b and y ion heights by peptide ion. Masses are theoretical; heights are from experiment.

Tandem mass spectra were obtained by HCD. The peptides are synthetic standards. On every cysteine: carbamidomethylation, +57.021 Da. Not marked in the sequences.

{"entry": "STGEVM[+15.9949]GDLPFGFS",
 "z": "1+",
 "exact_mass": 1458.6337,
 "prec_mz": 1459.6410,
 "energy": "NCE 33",
 "mzs": [189.087, 246.108, 253.118, 310.140, 375.151, 457.208, 474.219, 554.261, 621.255, 667.345, 678.276, 793.303, 906.387],
 "intensities": [4, 2, 6, 4, 31, 9, 26, 100, 13, 24, 5, 26, 7],
 "label": ["b2", "b3", "y2", "y3", "b4", "y4", "b5", "y5", "b6", "y6", "b7", "b8", "b9"]}

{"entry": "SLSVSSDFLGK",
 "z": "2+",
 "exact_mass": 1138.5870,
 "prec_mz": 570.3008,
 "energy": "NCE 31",
 "mzs": [147.113, 201.123, 204.134, 288.155, 317.218, 377.193, 387.224, 426.727, 464.287, 474.256, 526.785, 561.288, 579.314, 666.346, 676.315, 753.378, 852.446, 939.478, 1052.562],
 "intensities": [2, 61, 17, 21, 14, 1, 1, 1, 14, 1, 1, 5, 6, 16, 1, 87, 24, 100, 1],
 "label": ["y1", "b2", "y2", "b3", "y3", "y7++", "b4", "y8++", "y4", "b5", "y10++", "b6", "y5", "y6", "b7", "y7", "y8", "y9", "y10"]}

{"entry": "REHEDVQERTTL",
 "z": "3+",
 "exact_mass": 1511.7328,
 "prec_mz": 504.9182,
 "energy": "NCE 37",
 "mzs": [132.102, 212.109, 233.150, 276.630, 286.151, 334.143, 383.678, 423.210, 447.707, 490.298, 512.228, 552.253, 590.279, 614.302, 619.341, 640.803, 667.279, 691.326, 747.400, 766.348, 846.468, 894.406, 961.495, 1023.449, 1090.537],
 "intensities": [6, 16, 2, 17, 13, 100, 4, 40, 3, 8, 1, 7, 4, 1, 25, 2, 46, 2, 39, 8, 12, 1, 9, 1, 2],
 "label": ["y1", "b3++", "y2", "b4++", "b2", "b5++", "b6++", "b3", "b7++", "y4", "b8++", "b4", "b9++", "y10++", "y5", "b10++", "b5", "b11++", "y6", "b6", "y7", "b7", "y8", "b8", "y9"]}

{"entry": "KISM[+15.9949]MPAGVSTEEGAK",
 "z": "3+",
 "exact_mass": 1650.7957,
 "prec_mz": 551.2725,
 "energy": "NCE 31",
 "mzs": [147.113, 218.150, 238.631, 242.186, 275.171, 304.151, 317.656, 329.218, 352.677, 361.172, 388.196, 404.214, 416.706, 466.241, 476.254, 509.757, 523.262, 533.257, 560.280, 588.782, 607.294, 634.304, 721.336, 775.384, 820.405, 832.406, 877.426, 931.474, 948.463, 1045.516],
 "intensities": [11, 2, 2, 2, 14, 1, 2, 1, 8, 4, 3, 13, 4, 2, 15, 2, 8, 21, 1, 1, 51, 27, 100, 14, 8, 49, 27, 7, 9, 5],
 "label": ["y1", "y2", "b4++", "b2", "y3", "b5++", "y6++", "b3", "b6++", "y7++", "b7++", "y4", "b8++", "b9++", "b4", "b10++", "y11++", "y5", "b11++", "y12++", "b5", "y6", "y7", "b7", "y8", "b8", "y9", "b9", "y10", "y11"]}